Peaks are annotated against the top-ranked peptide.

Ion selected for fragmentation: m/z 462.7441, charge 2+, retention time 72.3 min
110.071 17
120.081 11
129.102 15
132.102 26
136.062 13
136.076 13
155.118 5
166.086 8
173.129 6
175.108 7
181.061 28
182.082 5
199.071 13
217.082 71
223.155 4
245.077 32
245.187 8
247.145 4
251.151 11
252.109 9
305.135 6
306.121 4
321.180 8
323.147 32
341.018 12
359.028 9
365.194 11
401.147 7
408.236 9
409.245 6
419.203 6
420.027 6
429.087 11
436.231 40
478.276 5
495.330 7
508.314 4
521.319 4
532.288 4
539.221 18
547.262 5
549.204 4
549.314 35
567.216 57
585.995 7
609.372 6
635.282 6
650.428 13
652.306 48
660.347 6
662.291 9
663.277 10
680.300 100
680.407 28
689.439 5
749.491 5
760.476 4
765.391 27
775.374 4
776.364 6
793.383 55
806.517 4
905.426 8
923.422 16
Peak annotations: H immonium at 110.071, y1 at 132.102, a2 at 217.082, HL-28 internal at 223.155, b2 at 245.077, y2 at 245.187, HL internal at 251.151, NH internal at 252.109, ANH internal at 323.147, NHL internal at 365.194, ANHL internal at 436.231, NHLL internal at 478.276, y4 at 495.330, a5 at 539.221, b5-18 at 549.204, b5 at 567.216, y5 at 609.372, a6 at 652.306, b6-18 at 662.291, b6-17 at 663.277, b6 at 680.300, y6 at 680.407, a7 at 765.391, b7-18 at 775.374, b7-17 at 776.364, b7 at 793.383
Proposed peptides: {"DEANHLLL": "99%"}
PTMs: none
Calculated mass: 923.4712 Da
Bonds covered: 6 of 7
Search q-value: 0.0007
Organism: Homo sapiens
Measured neutral mass: 923.474 Da
Stretches of unproven order: D1-E2

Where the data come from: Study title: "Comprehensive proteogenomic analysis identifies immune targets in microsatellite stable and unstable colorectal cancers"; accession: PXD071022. The sample was sourced from Homo sapiens. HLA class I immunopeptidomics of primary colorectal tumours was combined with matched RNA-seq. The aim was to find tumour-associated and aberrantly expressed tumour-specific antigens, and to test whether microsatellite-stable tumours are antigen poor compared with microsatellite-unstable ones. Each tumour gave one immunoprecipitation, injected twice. The sample: material: primary tumor tissue (colon); clinical group: colorectal adenocarcinoma; extract: HLA class I peptides (W6/32 immunoprecipitation). The peptides went into the measurement without being digested by a protease. The mass spectrometer was Orbitrap Ascend.